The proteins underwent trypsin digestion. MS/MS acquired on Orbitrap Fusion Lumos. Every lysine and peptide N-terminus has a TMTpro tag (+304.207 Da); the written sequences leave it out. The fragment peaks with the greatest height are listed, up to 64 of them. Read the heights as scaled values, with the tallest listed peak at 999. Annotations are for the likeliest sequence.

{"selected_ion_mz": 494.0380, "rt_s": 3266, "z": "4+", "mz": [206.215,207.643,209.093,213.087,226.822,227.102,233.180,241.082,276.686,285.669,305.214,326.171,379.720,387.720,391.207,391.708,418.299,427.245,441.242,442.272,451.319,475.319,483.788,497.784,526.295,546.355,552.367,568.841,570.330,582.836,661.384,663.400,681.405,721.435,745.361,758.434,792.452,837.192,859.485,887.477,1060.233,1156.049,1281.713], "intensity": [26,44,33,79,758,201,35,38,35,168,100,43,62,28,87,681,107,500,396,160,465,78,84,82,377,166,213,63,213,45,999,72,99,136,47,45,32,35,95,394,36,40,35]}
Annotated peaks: 451.319 = y1 +K | 552.367 = y2 +T | 276.686 = y2 2+ | 681.405 = y3 +E | 442.272 = b1 +H | 570.330 = b2 +Q | 285.669 = b2 2+ | 391.708 = b4 2+ +PD | 441.242 = b5 2+ +V | 497.784 = b6 2+ +I | 526.295 = b7 2+ +G | 582.836 = b8 2+ +L | 663.400 = y3-H2O | 213.087 = int PD | 305.214 = tag ion
Interpretation: HQPDVIGLQETK
Probability correct: 0.99
Other contenders: none found
Modifications: only the fixed ones; Mass error: -0.5 ppm; Explained intensity: 43%; Cleavages seen: 10 of 11; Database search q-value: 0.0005; Neutral mass: 1972.123 Da; Stretches of unproven order: P3-D4